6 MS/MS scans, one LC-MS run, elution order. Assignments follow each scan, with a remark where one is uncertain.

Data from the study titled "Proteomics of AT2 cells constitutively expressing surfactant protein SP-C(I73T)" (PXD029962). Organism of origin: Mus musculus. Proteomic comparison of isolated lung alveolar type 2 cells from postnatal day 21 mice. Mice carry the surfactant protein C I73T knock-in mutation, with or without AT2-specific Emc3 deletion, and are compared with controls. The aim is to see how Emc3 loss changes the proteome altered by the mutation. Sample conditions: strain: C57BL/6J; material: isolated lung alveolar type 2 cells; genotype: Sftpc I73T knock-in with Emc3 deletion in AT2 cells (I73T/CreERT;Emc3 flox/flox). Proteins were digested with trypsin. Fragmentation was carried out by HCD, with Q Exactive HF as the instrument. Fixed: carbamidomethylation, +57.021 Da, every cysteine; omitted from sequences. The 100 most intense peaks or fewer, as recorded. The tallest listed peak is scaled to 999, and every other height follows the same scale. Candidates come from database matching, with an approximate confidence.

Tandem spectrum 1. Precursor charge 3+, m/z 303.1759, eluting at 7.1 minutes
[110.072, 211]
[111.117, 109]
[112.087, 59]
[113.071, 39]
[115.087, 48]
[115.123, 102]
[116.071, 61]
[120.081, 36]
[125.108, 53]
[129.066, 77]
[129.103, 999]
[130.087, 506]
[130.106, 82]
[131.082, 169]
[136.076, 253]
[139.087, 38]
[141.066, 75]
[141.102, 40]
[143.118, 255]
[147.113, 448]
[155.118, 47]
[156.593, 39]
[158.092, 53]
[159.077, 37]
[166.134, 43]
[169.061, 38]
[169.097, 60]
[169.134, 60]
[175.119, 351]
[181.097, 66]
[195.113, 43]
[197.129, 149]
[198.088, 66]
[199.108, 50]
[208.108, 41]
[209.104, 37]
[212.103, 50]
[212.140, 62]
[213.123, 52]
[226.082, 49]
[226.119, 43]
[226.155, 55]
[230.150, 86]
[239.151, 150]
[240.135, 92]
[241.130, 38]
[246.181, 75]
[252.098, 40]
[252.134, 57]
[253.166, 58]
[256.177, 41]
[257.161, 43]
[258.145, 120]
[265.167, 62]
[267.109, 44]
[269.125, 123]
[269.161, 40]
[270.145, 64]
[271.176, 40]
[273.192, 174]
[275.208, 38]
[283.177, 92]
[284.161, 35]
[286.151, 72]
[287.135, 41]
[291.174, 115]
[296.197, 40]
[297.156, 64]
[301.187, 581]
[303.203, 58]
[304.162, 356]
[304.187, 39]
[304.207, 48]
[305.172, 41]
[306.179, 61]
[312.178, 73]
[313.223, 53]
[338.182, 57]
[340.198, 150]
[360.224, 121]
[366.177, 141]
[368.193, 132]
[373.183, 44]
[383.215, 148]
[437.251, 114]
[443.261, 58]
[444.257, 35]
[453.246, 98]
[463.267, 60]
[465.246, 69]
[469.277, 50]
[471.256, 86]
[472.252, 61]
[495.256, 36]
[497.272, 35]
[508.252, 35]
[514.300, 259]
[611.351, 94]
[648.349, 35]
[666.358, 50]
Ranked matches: none found

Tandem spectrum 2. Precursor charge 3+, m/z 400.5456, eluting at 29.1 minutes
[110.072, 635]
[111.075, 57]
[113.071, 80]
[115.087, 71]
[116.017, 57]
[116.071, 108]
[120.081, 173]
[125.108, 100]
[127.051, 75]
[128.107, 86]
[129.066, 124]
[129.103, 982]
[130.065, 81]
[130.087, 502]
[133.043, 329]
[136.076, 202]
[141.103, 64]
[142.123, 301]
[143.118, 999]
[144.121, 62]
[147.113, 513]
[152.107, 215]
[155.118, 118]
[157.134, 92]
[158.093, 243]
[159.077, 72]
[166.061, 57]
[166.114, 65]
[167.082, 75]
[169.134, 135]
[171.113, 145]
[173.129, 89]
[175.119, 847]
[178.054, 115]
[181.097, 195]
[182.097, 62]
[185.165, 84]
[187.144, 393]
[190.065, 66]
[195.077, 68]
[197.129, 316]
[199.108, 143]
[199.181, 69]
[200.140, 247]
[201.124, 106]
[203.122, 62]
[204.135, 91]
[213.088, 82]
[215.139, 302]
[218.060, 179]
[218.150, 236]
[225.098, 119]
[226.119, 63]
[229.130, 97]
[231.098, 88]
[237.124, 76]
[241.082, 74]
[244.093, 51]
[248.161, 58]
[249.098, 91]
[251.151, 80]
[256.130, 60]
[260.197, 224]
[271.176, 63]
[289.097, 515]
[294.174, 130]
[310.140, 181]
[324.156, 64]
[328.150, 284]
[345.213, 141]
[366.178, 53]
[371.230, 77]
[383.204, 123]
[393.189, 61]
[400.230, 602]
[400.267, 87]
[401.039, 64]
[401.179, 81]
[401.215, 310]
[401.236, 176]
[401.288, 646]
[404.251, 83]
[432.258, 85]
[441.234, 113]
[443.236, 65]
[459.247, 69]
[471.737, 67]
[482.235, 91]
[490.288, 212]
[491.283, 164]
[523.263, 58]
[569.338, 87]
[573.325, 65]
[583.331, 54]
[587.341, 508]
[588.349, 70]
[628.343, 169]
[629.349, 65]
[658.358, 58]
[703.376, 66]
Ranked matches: no reliable match

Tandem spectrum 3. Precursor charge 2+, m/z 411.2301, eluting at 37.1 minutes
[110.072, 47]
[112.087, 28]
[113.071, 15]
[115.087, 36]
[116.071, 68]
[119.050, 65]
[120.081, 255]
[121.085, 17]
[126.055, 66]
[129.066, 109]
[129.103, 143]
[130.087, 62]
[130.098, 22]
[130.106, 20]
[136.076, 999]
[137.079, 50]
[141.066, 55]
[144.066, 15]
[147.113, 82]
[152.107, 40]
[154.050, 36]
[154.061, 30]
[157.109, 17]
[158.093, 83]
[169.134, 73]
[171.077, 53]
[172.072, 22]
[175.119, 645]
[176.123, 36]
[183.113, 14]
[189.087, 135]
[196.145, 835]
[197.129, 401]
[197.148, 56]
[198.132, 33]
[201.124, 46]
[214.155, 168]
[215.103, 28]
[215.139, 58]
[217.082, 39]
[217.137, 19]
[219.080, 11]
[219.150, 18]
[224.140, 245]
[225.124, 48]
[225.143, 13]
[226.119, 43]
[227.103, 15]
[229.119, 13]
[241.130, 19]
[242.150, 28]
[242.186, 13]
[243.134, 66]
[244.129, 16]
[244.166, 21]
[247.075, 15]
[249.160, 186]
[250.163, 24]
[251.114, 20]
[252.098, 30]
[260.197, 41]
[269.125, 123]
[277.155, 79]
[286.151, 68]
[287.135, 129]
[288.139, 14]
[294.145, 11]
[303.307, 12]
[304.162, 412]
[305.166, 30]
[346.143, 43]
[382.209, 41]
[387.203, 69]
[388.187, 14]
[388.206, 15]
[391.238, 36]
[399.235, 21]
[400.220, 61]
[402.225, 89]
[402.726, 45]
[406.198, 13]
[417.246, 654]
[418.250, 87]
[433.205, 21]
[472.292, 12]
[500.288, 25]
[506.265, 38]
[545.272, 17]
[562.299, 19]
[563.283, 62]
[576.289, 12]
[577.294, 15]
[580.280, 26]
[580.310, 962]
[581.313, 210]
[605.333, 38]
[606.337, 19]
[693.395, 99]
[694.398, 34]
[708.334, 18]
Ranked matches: no confident match

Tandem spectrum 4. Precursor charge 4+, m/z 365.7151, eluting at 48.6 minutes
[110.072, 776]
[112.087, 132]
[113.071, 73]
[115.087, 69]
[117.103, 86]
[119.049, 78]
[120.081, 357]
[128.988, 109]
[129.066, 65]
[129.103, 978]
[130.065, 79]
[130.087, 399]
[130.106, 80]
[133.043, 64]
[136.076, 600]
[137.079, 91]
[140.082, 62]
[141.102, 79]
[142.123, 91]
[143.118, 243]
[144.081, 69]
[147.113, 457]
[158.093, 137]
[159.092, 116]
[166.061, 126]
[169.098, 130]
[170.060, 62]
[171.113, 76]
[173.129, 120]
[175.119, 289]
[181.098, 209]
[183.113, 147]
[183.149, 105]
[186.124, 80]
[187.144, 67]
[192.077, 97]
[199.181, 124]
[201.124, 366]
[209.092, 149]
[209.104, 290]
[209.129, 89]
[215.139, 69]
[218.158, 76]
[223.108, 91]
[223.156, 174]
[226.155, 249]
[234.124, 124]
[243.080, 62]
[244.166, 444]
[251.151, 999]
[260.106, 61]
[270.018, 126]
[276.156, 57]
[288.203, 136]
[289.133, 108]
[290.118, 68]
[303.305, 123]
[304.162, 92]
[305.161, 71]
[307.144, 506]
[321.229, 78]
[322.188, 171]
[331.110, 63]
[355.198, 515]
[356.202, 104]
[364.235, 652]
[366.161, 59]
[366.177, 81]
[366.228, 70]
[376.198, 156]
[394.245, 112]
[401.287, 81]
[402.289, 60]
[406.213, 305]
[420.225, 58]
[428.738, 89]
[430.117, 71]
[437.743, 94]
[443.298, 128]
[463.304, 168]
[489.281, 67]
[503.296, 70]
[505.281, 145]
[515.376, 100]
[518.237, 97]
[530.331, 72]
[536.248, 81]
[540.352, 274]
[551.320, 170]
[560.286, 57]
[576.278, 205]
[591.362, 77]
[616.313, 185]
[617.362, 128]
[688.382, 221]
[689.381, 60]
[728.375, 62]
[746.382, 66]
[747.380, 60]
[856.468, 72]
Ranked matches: unknown

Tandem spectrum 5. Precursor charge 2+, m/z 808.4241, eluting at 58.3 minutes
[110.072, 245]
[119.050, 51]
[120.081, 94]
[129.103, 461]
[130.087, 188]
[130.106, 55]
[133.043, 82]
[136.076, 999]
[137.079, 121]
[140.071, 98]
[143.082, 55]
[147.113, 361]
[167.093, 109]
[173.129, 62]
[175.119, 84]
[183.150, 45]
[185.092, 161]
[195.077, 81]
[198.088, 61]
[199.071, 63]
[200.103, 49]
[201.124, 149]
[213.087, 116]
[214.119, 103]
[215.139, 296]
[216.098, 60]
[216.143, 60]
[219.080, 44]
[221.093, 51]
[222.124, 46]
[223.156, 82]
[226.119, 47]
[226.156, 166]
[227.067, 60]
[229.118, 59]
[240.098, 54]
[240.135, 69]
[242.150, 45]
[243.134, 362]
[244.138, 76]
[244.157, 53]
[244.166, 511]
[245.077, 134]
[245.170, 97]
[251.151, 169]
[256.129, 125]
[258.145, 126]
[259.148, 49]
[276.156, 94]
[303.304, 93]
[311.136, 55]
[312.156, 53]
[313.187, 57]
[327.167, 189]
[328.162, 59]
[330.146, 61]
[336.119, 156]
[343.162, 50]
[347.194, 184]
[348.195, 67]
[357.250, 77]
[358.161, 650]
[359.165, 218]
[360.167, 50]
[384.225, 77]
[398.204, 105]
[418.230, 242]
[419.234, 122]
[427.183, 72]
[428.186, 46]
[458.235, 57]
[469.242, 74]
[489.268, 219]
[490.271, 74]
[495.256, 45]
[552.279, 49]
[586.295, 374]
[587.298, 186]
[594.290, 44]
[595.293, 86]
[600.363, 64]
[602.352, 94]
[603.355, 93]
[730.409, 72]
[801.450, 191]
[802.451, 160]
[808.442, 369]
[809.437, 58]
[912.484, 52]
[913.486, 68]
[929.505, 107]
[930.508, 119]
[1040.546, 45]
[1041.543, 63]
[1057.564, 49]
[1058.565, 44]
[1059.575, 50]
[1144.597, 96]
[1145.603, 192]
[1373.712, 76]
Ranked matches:
* IEDLSQQAQLAAAEK selected as M+1 (90%)
Modified residues: none
Assignments: y1-H2O at 129.103, y1-NH3 at 130.087, y1-H2O M+1 at 130.106, y1 at 147.113, internal-AAA at 214.119, a2 at 215.139, a2 M+1 at 216.143, b2 at 243.134, b2 M+1 at 244.138, y2-H2O at 258.145, y2-H2O M+1 at 259.148, y2 at 276.156, internal-AQL at 313.187, internal-QQA at 328.162, internal-AAAE at 343.162, y3 at 347.194, y3 M+1 at 348.195, b3 at 358.161, b3 M+1 at 359.165, b3 M+2 at 360.167, internal-AQLA at 384.225, y4 at 418.230, y4 M+1 at 419.234, y5 at 489.268, y5 M+1 at 490.271, y6 at 602.352, y6 M+1 at 603.355, y7 at 730.409, y8 at 801.450, y8 M+1 at 802.451, y9-NH3 at 912.484, y9-NH3 M+1 at 913.486, y9 at 929.505, y9 M+1 at 930.508, y10-NH3 at 1040.546, y10-NH3 M+1 at 1041.543, y10 at 1057.564, y10 M+1 at 1058.565, y10 M+2 at 1059.575, y11 at 1144.597, y11 M+1 at 1145.603

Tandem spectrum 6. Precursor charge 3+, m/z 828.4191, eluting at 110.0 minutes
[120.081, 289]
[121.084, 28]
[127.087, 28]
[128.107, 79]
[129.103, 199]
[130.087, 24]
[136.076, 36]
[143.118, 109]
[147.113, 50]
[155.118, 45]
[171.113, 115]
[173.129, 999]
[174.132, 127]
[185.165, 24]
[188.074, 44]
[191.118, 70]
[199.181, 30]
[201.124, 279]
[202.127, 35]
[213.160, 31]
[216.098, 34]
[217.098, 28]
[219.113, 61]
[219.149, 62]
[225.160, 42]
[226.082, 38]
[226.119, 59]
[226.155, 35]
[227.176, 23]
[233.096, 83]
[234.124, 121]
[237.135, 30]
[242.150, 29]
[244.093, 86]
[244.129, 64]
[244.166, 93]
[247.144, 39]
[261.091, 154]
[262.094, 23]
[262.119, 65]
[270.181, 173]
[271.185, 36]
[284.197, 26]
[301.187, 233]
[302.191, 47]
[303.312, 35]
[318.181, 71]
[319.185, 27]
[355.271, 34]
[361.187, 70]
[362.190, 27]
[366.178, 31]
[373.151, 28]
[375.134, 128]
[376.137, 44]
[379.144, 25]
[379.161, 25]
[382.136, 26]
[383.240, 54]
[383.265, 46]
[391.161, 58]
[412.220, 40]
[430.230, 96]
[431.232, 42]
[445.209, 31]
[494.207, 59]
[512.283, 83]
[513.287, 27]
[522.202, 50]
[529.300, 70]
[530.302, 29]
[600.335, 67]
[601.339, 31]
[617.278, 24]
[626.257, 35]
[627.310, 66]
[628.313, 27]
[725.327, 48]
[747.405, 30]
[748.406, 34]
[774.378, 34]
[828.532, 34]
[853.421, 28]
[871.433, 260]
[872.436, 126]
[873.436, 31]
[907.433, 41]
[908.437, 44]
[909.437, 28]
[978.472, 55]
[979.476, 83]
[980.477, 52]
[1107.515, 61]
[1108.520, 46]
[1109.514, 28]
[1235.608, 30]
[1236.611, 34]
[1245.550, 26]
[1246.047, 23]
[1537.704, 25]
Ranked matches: no confident match
Part of the spectrum fits: TVMENFVAFVDKCCAADDKEACFAVEGPK, 4+, precursor 827.88. Ions: y1 at 147.113, b2 at 201.124, y2 at 244.166, y3 at 301.187, y4 at 430.230, y5 at 529.300, y6 at 600.335, y7 at 747.405, y8 at 907.433, y9 at 978.472, y10 at 1107.515, y11 at 1235.608